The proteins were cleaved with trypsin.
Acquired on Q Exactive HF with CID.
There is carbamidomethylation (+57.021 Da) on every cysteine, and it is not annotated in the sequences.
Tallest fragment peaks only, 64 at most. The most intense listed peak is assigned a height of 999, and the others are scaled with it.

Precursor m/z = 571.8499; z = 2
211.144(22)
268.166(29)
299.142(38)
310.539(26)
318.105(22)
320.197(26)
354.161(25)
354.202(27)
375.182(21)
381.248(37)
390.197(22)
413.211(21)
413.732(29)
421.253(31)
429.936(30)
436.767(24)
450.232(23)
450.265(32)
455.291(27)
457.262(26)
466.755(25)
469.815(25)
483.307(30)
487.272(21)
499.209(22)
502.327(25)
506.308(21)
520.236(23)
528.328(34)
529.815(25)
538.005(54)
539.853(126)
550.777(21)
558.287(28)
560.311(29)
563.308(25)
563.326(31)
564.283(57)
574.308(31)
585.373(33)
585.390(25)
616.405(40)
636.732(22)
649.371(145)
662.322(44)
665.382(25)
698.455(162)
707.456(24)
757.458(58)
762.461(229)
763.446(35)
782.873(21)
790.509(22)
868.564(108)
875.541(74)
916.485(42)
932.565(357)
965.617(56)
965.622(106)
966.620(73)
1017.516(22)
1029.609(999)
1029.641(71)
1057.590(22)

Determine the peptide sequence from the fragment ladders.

The precursor at m/z 571.8499, charge 2+, has a neutral mass of 1141.685 Da.

y ladder, starting at 19.018 for water plus a proton, read from the C-terminus:
y 502.327: +483.309 = an unassigned stretch
y 649.371: +147.044 = M(+15.99)
y 762.461: +113.090 = L/I
y 875.541: +113.080 = L/I
y 932.565: +57.024 = G
y 1029.609: +97.044 = P
Subtract the last y ion from the whole peptide (MH+): 113.08 = L/I

b ladder from the N-terminus, baseline proton = 1.007:
b2 211.144: +210.137 = tentatively L/I + P, order unknown
b3 268.166: +57.022 = G
b4 381.248: +113.082 = L/I

From these steps alone: LPGLLM[Oxidation]{483.309}. L = Leu or Ile.

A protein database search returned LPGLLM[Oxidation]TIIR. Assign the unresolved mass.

483.309 = TIIR (calculated 483.317)
Calculated mass 1141.689 Da; observed 1141.685 Da.

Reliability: near certain
Explained peaks:
211.144  b2
268.166  b3
381.248  b4
502.327  y4
506.308  y9-H2O^2+
539.853  p-CH4SO^2+
585.373  y5-CH4SO
649.371  y5
698.455  y6-CH4SO
762.461  y6
868.564  y8-CH4SO
875.541  y7
932.565  y8
965.617  y9-CH4SO
1029.609  y9